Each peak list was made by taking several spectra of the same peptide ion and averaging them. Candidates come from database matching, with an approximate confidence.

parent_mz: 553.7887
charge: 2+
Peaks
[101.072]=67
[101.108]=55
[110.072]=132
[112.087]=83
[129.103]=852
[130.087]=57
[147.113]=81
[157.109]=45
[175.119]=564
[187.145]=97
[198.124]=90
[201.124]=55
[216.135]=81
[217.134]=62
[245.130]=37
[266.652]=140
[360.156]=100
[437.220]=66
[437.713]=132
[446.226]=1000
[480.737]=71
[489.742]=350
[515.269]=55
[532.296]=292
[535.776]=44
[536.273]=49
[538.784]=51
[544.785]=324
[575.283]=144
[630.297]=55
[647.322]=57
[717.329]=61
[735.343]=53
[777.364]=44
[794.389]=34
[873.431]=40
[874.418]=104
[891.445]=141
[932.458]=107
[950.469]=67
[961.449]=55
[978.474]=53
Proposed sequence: KSPFDSGGRR
Confidence: 99%
Modifications: none
Calculated monoisotopic mass: 1105.5629 Da
Intensity explained: 72%
Residues the ladder does not order: S6-R9
Fragment ions: y8(2+) = 446.226; y1 = 175.119; y9(2+) = 489.742; parent-H2O(2+) = 544.785; y5 = 532.296; b5 = 575.283; y8 = 891.445; y5(2+) = 266.652; y8-NH3(2+) = 437.713; b9 = 932.458; y8-NH3 = 874.418; internal PFD = 360.156; b2-H2O = 198.124; immonium R-NH3 = 112.087; b2 = 216.135; y9-H2O(2+) = 480.737; y8-H2O(2+) = 437.220; internal PF-CO = 217.134; y6 = 647.322; y5-NH3 = 515.269; a1 = 101.108; y9-NH3 = 961.449; y6-NH3 = 630.297; y9 = 978.474; y1-H2O = 157.109; y7-NH3 = 777.364; y8-H2O = 873.431; internal PF = 245.130; y7 = 794.389

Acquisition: The sample is from Escherichia coli. MS/MS fragmentation: HCD.